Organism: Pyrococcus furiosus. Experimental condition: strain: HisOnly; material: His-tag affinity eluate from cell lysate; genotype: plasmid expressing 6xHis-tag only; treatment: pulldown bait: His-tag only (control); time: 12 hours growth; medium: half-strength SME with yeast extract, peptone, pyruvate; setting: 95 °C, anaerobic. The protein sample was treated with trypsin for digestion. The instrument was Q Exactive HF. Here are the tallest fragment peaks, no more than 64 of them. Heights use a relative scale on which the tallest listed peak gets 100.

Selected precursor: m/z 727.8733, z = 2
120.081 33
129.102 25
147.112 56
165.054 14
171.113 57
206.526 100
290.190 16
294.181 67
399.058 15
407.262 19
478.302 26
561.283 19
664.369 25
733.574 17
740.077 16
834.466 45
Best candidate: IGVGM[+15.9949]M[+15.9949]GLADALFK (prob. 0.99)
Mods: oxidation on M5 and oxidation on M6; Elemental formula: C64H107N15O19S2; Theoretical neutral mass: 1453.7309 Da; Mass error: +0.8 ppm; Source protein: Vitamin B12-dependent ribonucleoside-diphosphate reductase (rnr, E7FHX6); Position in protein: 1369-1382; Measured neutral mass: 1453.732 Da
Ion assignments: 120.081: immonium F | 129.102: y1-H2O | 147.112: y1 | 171.113: b2 | 294.181: y2 | 407.262: y3 | 478.302: y4 | 664.369: y6 | 834.466: y8